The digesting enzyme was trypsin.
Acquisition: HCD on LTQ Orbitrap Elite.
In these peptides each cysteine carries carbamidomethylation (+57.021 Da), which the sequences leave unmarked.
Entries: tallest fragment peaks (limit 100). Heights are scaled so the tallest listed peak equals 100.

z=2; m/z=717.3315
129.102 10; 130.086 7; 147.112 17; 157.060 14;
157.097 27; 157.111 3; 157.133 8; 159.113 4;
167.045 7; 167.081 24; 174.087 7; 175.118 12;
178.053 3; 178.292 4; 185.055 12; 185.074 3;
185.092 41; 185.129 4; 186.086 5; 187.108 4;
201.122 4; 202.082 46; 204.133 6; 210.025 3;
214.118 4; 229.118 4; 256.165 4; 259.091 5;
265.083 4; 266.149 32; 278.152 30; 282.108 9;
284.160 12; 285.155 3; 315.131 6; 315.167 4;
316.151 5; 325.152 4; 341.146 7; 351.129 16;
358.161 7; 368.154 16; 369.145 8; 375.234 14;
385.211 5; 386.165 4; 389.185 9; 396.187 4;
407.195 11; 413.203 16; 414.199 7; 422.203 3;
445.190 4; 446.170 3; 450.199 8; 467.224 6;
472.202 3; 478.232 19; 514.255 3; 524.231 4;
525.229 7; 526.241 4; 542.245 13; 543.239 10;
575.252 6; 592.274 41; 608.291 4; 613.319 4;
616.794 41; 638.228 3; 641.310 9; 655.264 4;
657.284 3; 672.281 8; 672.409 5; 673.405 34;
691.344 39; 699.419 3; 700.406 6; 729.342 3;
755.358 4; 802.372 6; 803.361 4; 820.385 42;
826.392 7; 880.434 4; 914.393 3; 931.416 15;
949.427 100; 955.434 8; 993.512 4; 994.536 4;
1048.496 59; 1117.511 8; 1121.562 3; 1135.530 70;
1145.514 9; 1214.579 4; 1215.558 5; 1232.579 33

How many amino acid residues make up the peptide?
The peptide is 13 residues long.

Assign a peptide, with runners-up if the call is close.
SNPSVEEVNAEMK [0.99]

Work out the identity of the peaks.
147.112	y1 +K
278.152	y2 +M
407.195	y3 +E
478.232	y4 +A
592.274	y5 +N
691.344	y6 +V
820.385	y7 +E
949.427	y8 +E
1048.496	y9 +V
1135.530	y10 +S
1232.579	y11 +P
616.794	y11(2+)
202.082	b2 +SN
386.165	b4 +PS
129.102	y1-H2O
130.086	y1-NH3
389.185	y3-H2O
575.252	y5-NH3
802.372	y7-H2O
803.361	y7-NH3
931.416	y8-H2O
1117.511	y10-H2O
1214.579	y11-H2O
1215.558	y11-NH3
185.055	b2-NH3
282.108	b3-NH3
368.154	b4-H2O
467.224	b5-H2O
174.087	a2
157.097	int PS-CO
159.113	int SV-CO
167.081	int PS-H2O
185.092	int PS
186.086	int NA
187.108	int SV
201.122	int VE-CO
214.118	int VN
229.118	int VE
259.091	int EE
266.149	int PSV-H2O
284.160	int PSV
285.155	int VNA
315.131	int NAE
316.151	int SVE
358.161	int VEE
413.203	int PSVE
414.199	int EVNA
445.190	int SVEE
446.170	int NAEM
472.202	int EEVN
542.245	int PSVEE
641.310	int PSVEEV